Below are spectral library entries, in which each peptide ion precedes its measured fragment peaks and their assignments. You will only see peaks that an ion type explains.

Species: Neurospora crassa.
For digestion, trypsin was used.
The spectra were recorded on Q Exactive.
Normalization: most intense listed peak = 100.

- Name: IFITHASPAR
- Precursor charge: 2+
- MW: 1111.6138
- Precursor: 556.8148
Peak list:
mz:110.072 int:75 [imm. H]
mz:112.087 int:7 [imm. R-NH3]
mz:120.081 int:48 [imm. F]
mz:131.082 int:6 [int AS-CO]
mz:141.102 int:6 [int PA-CO]
mz:158.092 int:7 [y1-NH3]
mz:159.076 int:6 [int AS]
mz:169.097 int:8 [int PA]
mz:175.119 int:55 [y1]
mz:187.144 int:16 [int IT-CO]
mz:209.105 int:9 [int HA]
mz:211.119 int:6 [int TH-CO]
mz:215.138 int:15 [int IT]
mz:233.165 int:100 [a2]
mz:239.114 int:20 [int TH]
mz:261.160 int:73 [b2]
mz:310.151 int:10 [int THA]
mz:319.672 int:52 [y6(2+)]
mz:326.182 int:13 [y3-NH3]
mz:343.209 int:17 [y3]
mz:352.197 int:6 [int ITH]
mz:370.197 int:39 [y7(2+)]
mz:397.181 int:8 [int THAS]
mz:426.736 int:8 [y8(2+)]
mz:430.240 int:40 [y4]
mz:483.267 int:6 [y5-H2O]
mz:500.272 int:12 [y9(2+)]
mz:501.278 int:94 [y5]
mz:638.337 int:69 [y6]
mz:722.354 int:7 [y7-NH3]
mz:739.384 int:83 [y7]
mz:852.467 int:43 [y8]
mz:999.528 int:10 [y9]
P(correct): 99%

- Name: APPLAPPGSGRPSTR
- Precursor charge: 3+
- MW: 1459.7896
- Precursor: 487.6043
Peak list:
mz:141.102 int:88 [a2]
mz:158.092 int:18 [y1-NH3]
mz:169.097 int:39 [b2]
mz:175.119 int:90 [y1]
mz:202.082 int:19 [int GSG]
mz:282.181 int:18 [int PLA]
mz:379.233 int:11 [b4]
mz:449.229 int:9 [y9-NH3(2+)]
mz:457.743 int:20 [y9(2+)]
mz:460.251 int:12 [y4]
mz:497.759 int:30 [y10-NH3(2+)]
mz:506.270 int:100 [y10(2+)]
mz:541.789 int:53 [y11(2+)]
mz:598.331 int:19 [y12(2+)]
mz:646.856 int:79 [y13(2+)]
mz:897.454 int:18 [y9-NH3]
mz:914.471 int:12 [y9]
mz:994.501 int:10 [y10-NH3]
P(correct): 99%

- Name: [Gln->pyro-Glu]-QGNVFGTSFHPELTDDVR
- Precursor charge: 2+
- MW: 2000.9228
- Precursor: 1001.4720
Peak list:
mz:101.071 int:4 [imm. Q]
mz:110.072 int:20 [imm. H]
mz:120.081 int:10 [imm. F]
mz:158.092 int:5 [y1-NH3]
mz:169.060 int:2 [b2]
mz:175.119 int:20 [y1]
mz:215.139 int:4 [int LT]
mz:257.160 int:4 [y2-NH3]
mz:274.187 int:100 [y2]
mz:283.104 int:36 [b3]
mz:306.143 int:2 [int FGT]
mz:354.177 int:55 [a4]
mz:382.172 int:46 [b4]
mz:389.215 int:15 [y3]
mz:501.244 int:5 [a5]
mz:504.239 int:3 [y4]
mz:529.239 int:19 [b5]
mz:569.232 int:4 [b6-NH3]
mz:586.262 int:7 [b6]
mz:605.287 int:8 [y5]
mz:671.288 int:2 [int PELTDD]
mz:687.301 int:4 [b7]
mz:718.376 int:10 [y6]
mz:756.325 int:5 [b8-H2O]
mz:802.365 int:4 [y14-NH3(2+)]
mz:847.413 int:5 [y7]
mz:926.456 int:2 [y8-H2O]
mz:927.443 int:4 [y8-NH3]
mz:944.467 int:75 [y8]
mz:1030.469 int:4 [a10]
mz:1058.454 int:6 [b10]
mz:1063.515 int:2 [y9-H2O]
mz:1081.521 int:16 [y9]
mz:1228.579 int:5 [y10]
mz:1315.604 int:5 [y11]
mz:1473.691 int:8 [y13]
mz:1620.734 int:4 [y14]
P(correct): 99%